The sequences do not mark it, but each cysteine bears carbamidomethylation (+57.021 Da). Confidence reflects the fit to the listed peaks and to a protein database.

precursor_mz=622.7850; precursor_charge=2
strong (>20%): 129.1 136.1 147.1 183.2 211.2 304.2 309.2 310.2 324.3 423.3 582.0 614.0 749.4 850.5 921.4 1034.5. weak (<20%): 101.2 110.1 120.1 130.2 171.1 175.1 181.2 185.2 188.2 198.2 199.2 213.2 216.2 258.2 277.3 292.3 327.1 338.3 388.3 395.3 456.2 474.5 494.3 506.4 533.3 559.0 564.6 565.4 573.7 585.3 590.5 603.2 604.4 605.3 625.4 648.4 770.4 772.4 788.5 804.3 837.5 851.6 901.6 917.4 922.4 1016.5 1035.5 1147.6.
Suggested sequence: QSQEM(+15.99)MALYK (0.98)
Formula: C52H85N13O18S2 | Theoretical neutral mass: 1243.5577 Da | Precursor mass error: -1.8 ppm | Bonds covered: 9 of 9 | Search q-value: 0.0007 | Order not shown by the fragments: none
Peak labels:
* 147.1 = y1
* 310.2 = y2
* 423.3 = y3
* 494.3 = y4
* 625.4 = y5
* 772.4 = y6
* 901.6 = y7
* 559.0 = y9^2
* 216.2 = b2
* 129.1 = y1-H2O
* 292.3 = y2-H2O
* 506.4 = y8-H2O^2
* 198.2 = b2-H2O
* 327.1 = b3-NH3
* 456.2 = b4-NH3
* 603.2 = b5-NH3
* 804.3 = b7-H2O
* 917.4 = b8-H2O
* 101.2 = a1
* 188.2 = a2
* 614.0 = p-H2O^2
* 136.1 = Imm-Y
* 604.4 = b5-NH3 iso1

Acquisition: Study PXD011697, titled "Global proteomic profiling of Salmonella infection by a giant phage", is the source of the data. Organism(s): Salmonella phage SPN3US. Sample conditions: material: cells; medium: M9CA medium with glucose. Proteolysis was carried out with trypsin. Run on Orbitrap Fusion Lumos. Expect fragment mass errors of up to 0.5 m/z.